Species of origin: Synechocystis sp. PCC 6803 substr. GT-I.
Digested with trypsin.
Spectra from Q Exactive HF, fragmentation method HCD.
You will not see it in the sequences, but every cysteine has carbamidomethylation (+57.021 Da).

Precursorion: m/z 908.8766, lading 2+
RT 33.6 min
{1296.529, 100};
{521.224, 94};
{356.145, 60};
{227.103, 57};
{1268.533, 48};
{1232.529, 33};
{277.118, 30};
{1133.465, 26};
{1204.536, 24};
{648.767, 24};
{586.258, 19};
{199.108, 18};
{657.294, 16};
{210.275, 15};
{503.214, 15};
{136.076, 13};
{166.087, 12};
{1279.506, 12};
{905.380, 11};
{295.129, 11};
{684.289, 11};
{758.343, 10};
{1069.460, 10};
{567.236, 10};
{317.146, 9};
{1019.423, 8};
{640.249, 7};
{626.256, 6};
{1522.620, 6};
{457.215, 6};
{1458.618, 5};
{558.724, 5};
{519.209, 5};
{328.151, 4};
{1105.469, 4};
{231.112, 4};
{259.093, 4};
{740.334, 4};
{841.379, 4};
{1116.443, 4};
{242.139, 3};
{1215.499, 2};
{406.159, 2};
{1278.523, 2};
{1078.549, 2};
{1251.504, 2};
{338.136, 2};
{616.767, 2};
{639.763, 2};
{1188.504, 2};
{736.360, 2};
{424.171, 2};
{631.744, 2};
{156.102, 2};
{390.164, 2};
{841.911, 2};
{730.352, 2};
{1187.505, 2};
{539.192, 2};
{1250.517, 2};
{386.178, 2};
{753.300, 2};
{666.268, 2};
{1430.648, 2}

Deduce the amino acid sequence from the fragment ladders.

With m/z 908.8766 and charge 2+, the precursor has a neutral mass of 1815.739 Da.

Starting from water plus a proton (19.018), the y series reads from the C-terminus:
y1 166.087: +147.069 = F
y2 295.129: +129.042 = E
y3 424.171: +129.042 = E
y4 521.224: +97.053 = P
y5 684.289: +163.065 = Y
Last y -> MH+ (whole peptide): 1132.46 = a gap (residues unknown)

b ladder as read from the N-terminus, with a proton (1.007) as the base:
b? 386.178: +385.171 = a gap (residues unknown)
b? 457.215: +71.037 = A
b? 586.258: +129.043 = E
b? 657.294: +71.036 = A
b? 758.343: +101.049 = T
b? 905.380: +147.037 = M(+15.99)
b? 1019.423: +114.043 = N
b? 1133.465: +114.042 = N
b? 1296.529: +163.064 = Y
b? 1522.620: +226.091 = possibly E + P (order not shown)
From the final b ion to the whole peptide (MH+ minus water): 276.12 = possibly E + F (order not shown)

Combined: <gap 385.171>AEATM[Oxidation]NNYPEEF. These steps give only the mass of each gap.

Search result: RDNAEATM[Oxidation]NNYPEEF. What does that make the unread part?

385.171 Da is RDN, whose residues add up to 385.171.
Peptide mass: 1815.737 Da (calculated).

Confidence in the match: firm
Peaks accounted for: 166.087 [y1], 295.129 [y2], 424.171 [y3], 521.224 [y4], 684.289 [y5], 386.178 [b3], 457.215 [b4], 586.258 [b5], 657.294 [b6], 758.343 [b7], 905.380 [b8], 1019.423 [b9], 1133.465 [b10], 567.236 [b10^2], 1296.529 [b11], 648.767 [b11^2], 1522.620 [b13], 277.118 [y2-H2O], 406.159 [y3-H2O], 503.214 [y4-H2O], 740.334 [b7-H2O], 841.379 [b8-CH4SO], 1069.460 [b10-CH4SO], 1116.443 [b10-NH3], 558.724 [b10-NH3^2], 1232.529 [b11-CH4SO], 1278.523 [b11-H2O], 1279.506 [b11-NH3], 639.763 [b11-H2O^2], 640.249 [b11-NH3^2], 1458.618 [b13-CH4SO], 753.300 [b13-NH3^2], 730.352 [a7], 1105.469 [a10], 1268.533 [a11], 199.108 [internal PE-CO], 227.103 [internal PE], 259.093 [internal EE], 338.136 [internal PEE-H2O], 356.145 [internal PEE], 390.164 [internal YPE], 519.209 [internal YPEE], 539.192 [internal M[Oxidation]NNY], 136.076 [imm(Y)]